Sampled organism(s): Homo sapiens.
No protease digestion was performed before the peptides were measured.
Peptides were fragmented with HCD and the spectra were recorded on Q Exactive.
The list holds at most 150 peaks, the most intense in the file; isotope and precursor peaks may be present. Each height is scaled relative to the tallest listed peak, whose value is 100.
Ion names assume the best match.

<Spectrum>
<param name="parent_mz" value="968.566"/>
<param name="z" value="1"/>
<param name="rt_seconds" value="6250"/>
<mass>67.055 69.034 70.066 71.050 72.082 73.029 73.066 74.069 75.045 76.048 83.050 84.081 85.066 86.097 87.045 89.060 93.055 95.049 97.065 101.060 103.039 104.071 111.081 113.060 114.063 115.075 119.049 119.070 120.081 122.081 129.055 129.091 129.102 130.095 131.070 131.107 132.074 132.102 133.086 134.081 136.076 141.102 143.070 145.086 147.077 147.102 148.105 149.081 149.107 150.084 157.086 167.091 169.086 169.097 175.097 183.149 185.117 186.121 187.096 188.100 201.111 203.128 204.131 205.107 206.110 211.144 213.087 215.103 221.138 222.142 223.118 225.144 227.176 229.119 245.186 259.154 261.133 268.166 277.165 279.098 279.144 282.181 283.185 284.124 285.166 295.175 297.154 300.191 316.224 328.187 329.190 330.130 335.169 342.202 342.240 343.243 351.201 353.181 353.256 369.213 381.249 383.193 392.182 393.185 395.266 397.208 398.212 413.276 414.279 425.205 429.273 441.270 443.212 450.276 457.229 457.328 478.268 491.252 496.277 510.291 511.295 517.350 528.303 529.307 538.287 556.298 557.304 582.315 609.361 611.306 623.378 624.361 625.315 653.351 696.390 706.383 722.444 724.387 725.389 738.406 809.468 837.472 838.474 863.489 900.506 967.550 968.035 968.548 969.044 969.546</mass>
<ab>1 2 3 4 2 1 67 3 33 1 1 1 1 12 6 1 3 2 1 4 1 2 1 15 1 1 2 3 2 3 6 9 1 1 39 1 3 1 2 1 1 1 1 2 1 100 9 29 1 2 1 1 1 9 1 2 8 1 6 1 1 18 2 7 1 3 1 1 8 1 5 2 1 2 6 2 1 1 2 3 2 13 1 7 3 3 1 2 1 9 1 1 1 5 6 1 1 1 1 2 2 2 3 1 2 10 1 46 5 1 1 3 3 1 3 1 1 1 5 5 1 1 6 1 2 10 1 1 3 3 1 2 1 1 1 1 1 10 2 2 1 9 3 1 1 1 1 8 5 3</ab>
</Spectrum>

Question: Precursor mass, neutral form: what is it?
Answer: The value is 967.559 Da, the product of (m/z − 1.00728) and 1.

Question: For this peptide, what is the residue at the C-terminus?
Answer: Leucine or isoleucine, written L/I.

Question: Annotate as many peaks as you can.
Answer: P immonium = 70.066 | V immonium = 72.082 | L/I immonium = 86.097 | y1 = 132.102 | b2 = 215.103 | y2-H2O = 227.176 | y2 = 245.186 | PAL internal = 282.181 | PAL internal isotope = 283.185 | DPA internal = 284.124 | a3 = 300.191 | y3 = 316.224 | b3 = 328.187 | b3 isotope = 329.190 | DIL internal = 342.202 | y4-H2O = 395.266 | LDPA internal = 397.208 | LDPA internal isotope = 398.212 | y4 = 413.276 | y4 isotope = 414.279 | b4 = 441.270 | DILD internal = 457.229 | y5-H2O = 510.291 | y5-H2O isotope = 511.295 | y5 = 528.303 | y5 isotope = 529.307 | b5-H2O = 538.287 | b5 = 556.298 | b5 isotope = 557.304 | y6-H2O = 623.378 | b6 = 653.351 | a7 = 696.390 | b7-H2O = 706.383 | b7 = 724.387 | b7 isotope = 725.389 | b8 = 837.472 | b8 isotope = 838.474

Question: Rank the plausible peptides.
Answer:
  VDILDPALL, firm

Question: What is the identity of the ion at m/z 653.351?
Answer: Identity of m/z 653.351: b6 - the first 6 residues (VDILDP), charge 1+.

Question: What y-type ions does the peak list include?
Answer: y1, y2, y3, y4 and y5.

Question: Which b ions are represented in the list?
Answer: b2, b3, b4, b5, b6, b7 and b8.